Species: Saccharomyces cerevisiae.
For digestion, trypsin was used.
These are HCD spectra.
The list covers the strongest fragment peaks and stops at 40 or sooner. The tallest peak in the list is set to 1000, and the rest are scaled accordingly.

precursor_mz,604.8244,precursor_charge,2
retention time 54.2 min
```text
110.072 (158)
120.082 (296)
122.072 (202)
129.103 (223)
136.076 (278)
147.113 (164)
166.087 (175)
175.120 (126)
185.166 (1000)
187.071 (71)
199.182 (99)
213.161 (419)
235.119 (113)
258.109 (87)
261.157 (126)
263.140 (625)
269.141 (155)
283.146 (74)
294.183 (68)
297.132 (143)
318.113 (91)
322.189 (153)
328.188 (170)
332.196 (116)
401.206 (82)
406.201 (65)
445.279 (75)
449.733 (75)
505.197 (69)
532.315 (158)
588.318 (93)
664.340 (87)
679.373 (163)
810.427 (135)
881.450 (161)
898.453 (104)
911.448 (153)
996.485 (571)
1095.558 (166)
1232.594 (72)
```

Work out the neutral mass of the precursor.
1207.634 Da, the result of (m/z minus 1.00728) times 2.

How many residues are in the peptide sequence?
Number of residues: 11.

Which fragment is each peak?
120.082 is immonium F | 129.103 is y1-H2O | 147.113 is y1 | 185.166 is a2 | 187.071 is internal DA | 213.161 is b2 | 261.157 is y2 | 318.113 is internal DAM | 328.188 is b3 | 332.196 is y3 | 445.279 is y4 | 532.315 is y5 | 679.373 is y6 | 810.427 is y7 | 881.450 is y8 | 996.485 is y9 | 1095.558 is y10

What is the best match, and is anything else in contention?
IVDAMFSLANK
Reliability: almost certain, 99%

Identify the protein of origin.
Outer mitochondrial transmembrane helix translocase (MSP1, P28737), residues 173 to 183.

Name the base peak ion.
Peak m/z 185.166 -> a2: the first 2 residues (IV), charge 1+, minus CO.